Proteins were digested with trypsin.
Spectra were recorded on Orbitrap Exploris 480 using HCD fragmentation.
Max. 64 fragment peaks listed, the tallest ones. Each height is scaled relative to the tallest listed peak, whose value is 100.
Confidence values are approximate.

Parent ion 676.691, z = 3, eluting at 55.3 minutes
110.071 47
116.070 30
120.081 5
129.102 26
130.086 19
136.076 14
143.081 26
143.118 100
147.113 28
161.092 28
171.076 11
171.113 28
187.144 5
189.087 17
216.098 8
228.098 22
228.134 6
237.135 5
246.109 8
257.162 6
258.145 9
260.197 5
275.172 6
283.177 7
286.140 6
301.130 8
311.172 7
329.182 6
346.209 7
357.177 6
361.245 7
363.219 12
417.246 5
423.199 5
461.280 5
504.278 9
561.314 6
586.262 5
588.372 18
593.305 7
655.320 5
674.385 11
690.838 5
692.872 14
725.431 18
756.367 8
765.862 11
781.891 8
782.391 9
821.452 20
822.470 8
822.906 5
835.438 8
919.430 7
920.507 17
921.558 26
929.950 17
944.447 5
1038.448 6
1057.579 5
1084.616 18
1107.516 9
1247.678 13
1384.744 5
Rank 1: STGLDAVHYYPVHGAVTIK
Posterior probability: 99%
Other contenders: none found
Modified residues: none
Monoisotopic mass: 2027.0476 Da
Backbone bonds with an ion: 12 of 18
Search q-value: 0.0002
Termini: one end was not made by the enzyme
Stretches of unproven order: S1-T2, D5-V7, P11-V12, G14-V16
Labelled peaks:
147.113	y1
260.197	y2
361.245	y3
588.372	y6
725.431	y7
363.219	y7^2+
921.558	y9
461.280	y9^2+
1084.616	y10
1247.678	y11
1384.744	y12
692.872	y12^2+
835.438	y15^2+
189.087	b2
246.109	b3
944.447	b9
1107.516	b10
129.102	y1-H2O
130.086	y1-NH3
171.076	b2-H2O
228.098	b3-H2O
161.092	a2
143.118	int. GL-CO
171.113	int. GL
228.134	int. GAV
237.135	int. VH
286.140	int. GLD
301.130	int. HY
329.182	int. GAVT
357.177	int. GLDA
423.199	int. DAVH
561.314	int. PVHGAV
110.071	imm(H)
136.076	imm(Y)